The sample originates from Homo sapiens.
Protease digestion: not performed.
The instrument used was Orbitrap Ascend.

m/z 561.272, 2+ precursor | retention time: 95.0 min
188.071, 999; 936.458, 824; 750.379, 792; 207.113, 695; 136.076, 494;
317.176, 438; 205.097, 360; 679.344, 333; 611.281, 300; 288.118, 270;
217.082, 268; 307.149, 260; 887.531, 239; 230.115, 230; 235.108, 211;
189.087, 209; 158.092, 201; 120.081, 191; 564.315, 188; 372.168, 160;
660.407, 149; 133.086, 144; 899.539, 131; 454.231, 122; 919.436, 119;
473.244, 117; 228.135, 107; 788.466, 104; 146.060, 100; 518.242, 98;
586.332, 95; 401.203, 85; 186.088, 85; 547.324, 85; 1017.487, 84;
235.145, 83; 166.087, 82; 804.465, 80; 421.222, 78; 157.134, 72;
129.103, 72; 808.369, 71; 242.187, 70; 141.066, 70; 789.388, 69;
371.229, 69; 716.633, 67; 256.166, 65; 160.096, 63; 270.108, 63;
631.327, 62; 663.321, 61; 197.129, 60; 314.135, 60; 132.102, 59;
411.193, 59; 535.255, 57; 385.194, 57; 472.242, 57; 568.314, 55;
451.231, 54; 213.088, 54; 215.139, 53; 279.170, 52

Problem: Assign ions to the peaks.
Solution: 166.09 = y1 +F, 451.23 = y3 +ER, 564.32 = y4 +I, 679.34 = y5 +D, 750.38 = y6 +A, 936.46 = y7 +W, 186.09 = b2 +NA, 372.17 = b3 +W, 919.44 = y7-NH3, 158.09 = a2, 120.08 = immonium F

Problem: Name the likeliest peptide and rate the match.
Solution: {"NAWADIERF": 0.99}
Further peaks fit a co-eluting peptide: SEALALTQTW (2+, m/z 560.29): 205.10 = y1, 217.08 = b2, 288.12 = b3, 401.20 = b4, 472.24 = b5, 535.26 = y4